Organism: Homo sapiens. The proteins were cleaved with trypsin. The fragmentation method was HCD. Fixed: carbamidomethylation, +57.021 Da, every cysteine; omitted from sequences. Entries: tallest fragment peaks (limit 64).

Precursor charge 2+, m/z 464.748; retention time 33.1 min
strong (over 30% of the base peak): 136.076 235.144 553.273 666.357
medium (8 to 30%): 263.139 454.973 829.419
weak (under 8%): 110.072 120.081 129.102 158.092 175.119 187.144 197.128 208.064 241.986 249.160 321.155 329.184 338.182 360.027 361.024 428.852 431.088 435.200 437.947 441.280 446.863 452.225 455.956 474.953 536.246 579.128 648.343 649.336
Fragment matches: 666.36 -> y(5), 136.08 -> Y immonium, 235.14 -> a(2), 553.27 -> y(4), 829.42 -> y(6), 263.14 -> b(2), 452.23 -> y(3), 175.12 -> y(1), 321.16 -> y(2)-17, 648.34 -> y(5)-18, 158.09 -> y(1)-17, 435.20 -> y(3)-17, 536.25 -> y(4)-17, 649.34 -> y(5)-17, 329.18 -> int ITN, 338.18 -> y(2)
Hits:
#1 VYITNYR: 99%
Molecular formula: C43H65N11O12; Matched intensity: 85%; Protein's organism: Homo sapiens; Residues the ladder does not order: none